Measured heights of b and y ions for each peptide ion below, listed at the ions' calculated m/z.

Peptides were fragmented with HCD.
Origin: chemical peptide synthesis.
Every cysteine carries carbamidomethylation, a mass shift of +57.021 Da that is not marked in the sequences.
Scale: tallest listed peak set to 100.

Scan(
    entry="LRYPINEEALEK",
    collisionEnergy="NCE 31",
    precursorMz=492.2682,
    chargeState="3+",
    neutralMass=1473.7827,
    mz_values=[147.1128, 217.1315, 265.6579, 270.1924, 276.1554, 416.7060, 433.2558, 443.7427, 530.3085, 543.7825, 589.3192, 603.3060, 643.3926, 681.3566, 718.3618, 757.4355, 832.4047, 886.4781, 945.4888, 1199.6418],
    intensity_values=[67, 16, 26, 18, 26, 4, 100, 2, 8, 1, 32, 1, 43, 1, 25, 12, 43, 8, 3, 2],
    label=["y1", "b3++", "b4++", "b2", "y2", "y7++", "b3", "b7++", "b4", "b9++", "y5", "y10++", "b5", "y11++", "y6", "b6", "y7", "b7", "y8", "b10"]
)

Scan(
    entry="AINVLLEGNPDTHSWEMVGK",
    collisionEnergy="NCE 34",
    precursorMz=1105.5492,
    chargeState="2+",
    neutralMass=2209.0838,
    mz_values=[147.1128, 185.1284, 204.1343, 299.1714, 303.2027, 398.2398, 434.2432, 511.3239, 563.2858, 624.4079, 643.7953, 749.3651, 753.4505, 793.8488, 810.4720, 836.3971, 850.3909, 906.9329, 924.5149, 973.4560, 1074.5037, 1189.5306, 1286.5834, 1374.7012, 1400.6263, 1457.6478, 1461.7333, 1586.6904, 1647.8125, 1699.7744, 1776.8551, 1812.8585],
    intensity_values=[6, 25, 20, 100, 13, 63, 9, 22, 6, 5, 2, 8, 3, 1, 1, 15, 2, 1, 1, 10, 13, 2, 27, 1, 4, 15, 2, 11, 1, 10, 1, 5],
    label=["y1", "b2", "y2", "b3", "y3", "b4", "y4", "b5", "y5", "b6", "y11++", "y6", "b7", "y14++", "b8", "y7", "y15++", "y16++", "b9", "y8", "y9", "y10", "y11", "b13", "y12", "y13", "b14", "y14", "b15", "y15", "b16", "y16"]
)

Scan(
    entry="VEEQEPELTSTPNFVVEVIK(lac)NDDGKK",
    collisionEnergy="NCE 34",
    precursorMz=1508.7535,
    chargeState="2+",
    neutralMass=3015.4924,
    mz_values=[229.1183, 332.2292, 358.1609, 447.2562, 486.2195, 562.2831, 615.2620, 676.3260, 876.4421, 989.5262, 1088.5785, 1088.5946, 1217.6372, 1316.7056, 1773.9381],
    intensity_values=[78, 41, 39, 35, 41, 20, 57, 64, 100, 55, 37, 37, 30, 48, 36],
    label=["b2", "y3", "b3", "y4", "b4", "y5", "b5", "y6", "y7", "y8", "y19++", "y9", "y10", "y11", "y15"]
)

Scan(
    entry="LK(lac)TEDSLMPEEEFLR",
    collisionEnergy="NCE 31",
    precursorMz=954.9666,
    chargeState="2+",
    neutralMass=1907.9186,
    mz_values=[175.1190, 288.2030, 314.2074, 415.2551, 430.2240, 435.2714, 460.2296, 544.2977, 564.3140, 608.7919, 659.3246, 693.3566, 746.3567, 822.3992, 859.4407, 898.4246, 919.4520, 1050.4924, 1163.5765, 1250.6085, 1365.6355, 1494.6781, 1595.7257],
    intensity_values=[11, 5, 45, 15, 1, 4, 1, 2, 6, 2, 5, 7, 5, 3, 3, 1, 100, 40, 10, 20, 17, 7, 35],
    label=["y1", "y2", "b2", "b3", "b7++", "y3", "y7++", "b4", "y4", "b10++", "b5", "y5", "b6", "y6", "b7", "y14++", "y7", "y8", "y9", "y10", "y11", "y12", "y13"]
)

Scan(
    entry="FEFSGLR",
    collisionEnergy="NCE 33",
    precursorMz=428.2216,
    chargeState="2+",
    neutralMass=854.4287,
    mz_values=[175.1190, 277.1183, 288.2030, 345.2245, 432.2565, 579.3250, 708.3675],
    intensity_values=[56, 19, 2, 11, 33, 100, 35],
    label=["y1", "b2", "y2", "y3", "y4", "y5", "y6"]
)